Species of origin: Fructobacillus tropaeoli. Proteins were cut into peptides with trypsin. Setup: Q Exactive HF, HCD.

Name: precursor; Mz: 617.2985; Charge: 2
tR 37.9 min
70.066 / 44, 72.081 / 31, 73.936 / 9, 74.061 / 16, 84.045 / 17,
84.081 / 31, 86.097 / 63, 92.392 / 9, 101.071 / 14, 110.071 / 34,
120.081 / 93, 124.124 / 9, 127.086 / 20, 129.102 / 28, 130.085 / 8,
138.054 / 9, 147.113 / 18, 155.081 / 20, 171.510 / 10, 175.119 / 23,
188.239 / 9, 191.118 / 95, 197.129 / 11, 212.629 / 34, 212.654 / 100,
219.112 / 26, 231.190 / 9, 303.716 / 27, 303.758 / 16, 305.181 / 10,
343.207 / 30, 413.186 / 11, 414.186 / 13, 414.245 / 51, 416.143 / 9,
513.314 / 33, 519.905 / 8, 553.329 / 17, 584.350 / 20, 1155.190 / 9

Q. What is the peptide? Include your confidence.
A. {"AFSNDDAVAPAR": "99%"}

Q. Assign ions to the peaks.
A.
| m/z | ion |
|---|---|
| 70.066 | imm(P) |
| 72.081 | imm(V) |
| 120.081 | imm(F) |
| 175.119 | y1 |
| 191.118 | a2 |
| 219.112 | b2 |
| 343.207 | y3 |
| 414.245 | y4 |
| 416.143 | int(NDDA) |
| 513.314 | y5 |
| 584.350 | y6 |

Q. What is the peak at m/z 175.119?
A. Peak at m/z 175.119, assigned y1: the last residue (R), charge 1+.